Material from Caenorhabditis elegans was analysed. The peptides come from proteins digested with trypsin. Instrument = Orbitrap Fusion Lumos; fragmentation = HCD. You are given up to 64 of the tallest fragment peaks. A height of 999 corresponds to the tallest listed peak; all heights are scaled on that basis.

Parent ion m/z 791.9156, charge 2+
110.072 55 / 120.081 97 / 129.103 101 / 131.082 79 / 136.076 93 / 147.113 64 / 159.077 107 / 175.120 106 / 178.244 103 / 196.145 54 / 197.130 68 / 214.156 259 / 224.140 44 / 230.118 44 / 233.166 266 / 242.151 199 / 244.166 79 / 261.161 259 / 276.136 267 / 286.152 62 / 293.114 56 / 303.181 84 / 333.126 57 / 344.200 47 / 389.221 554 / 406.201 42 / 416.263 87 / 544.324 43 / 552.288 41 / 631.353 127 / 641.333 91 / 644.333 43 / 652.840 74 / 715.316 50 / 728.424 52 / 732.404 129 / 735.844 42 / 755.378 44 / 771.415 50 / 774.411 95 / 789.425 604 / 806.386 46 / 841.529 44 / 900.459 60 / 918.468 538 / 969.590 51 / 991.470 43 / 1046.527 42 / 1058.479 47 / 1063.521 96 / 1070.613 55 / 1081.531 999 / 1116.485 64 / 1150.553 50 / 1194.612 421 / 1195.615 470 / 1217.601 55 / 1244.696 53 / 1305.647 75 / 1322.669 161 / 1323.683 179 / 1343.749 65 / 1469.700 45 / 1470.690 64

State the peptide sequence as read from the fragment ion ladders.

With m/z 791.9156 and charge 2+, the precursor has a neutral mass of 1581.817 Da.

y series, C-terminal residue first, counted from water plus a proton (19.018):
y1 175.120: +156.102 = R
y2 303.181: +128.061 = Q
y3 416.263: +113.082 = L/I
y4 544.324: +128.061 = Q
y5 631.353: +87.029 = S
y6 732.404: +101.051 = T
y7 789.425: +57.021 = G
y8 918.468: +129.043 = E
y9 1081.531: +163.063 = Y
y10 1194.612: +113.081 = L/I
y11 1322.669: +128.057 = Q
Final y -> MH+: 260.15 = a gap, perhaps F + L/I

Reading the b ions from the N-terminus, with a proton (1.007) as the start:
b2 261.161: +260.154 = a gap, perhaps F + L/I
b3 389.221: +128.060 = Q

So far the sequence reads [gap 260.154]QLYEGTSQLQR, with masses in place of the unread parts. L is written for L/I.

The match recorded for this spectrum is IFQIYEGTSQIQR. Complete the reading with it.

260.154 Da is IF, whose residues add up to 260.152.
Calculated mass 1581.815 Da; observed 1581.817 Da.

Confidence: 0.99
What each peak is: 120.081 = immonium F, 131.082 = GT-28 internal, 136.076 = immonium Y, 159.077 = GT internal, 175.120 = y1, 214.156 = QI-28 internal, 233.166 = a2, 242.151 = QI internal, 261.161 = b2, 276.136 = FQ internal, 286.152 = y2-17, 293.114 = YE internal, 303.181 = y2, 389.221 = b3, 406.201 = IYE internal, 416.263 = y3, 544.324 = y4, 552.288 = FQIY internal, 631.353 = y5, 652.840 = y11-18^2, 732.404 = y6, 771.415 = y7-18, 789.425 = y7, 900.459 = y8-18, 918.468 = y8, 1063.521 = y9-18, 1081.531 = y9, 1150.553 = b10-17, 1194.612 = y10, 1195.615 = y10 M+1, 1305.647 = y11-17, 1322.669 = y11, 1323.683 = y11 M+1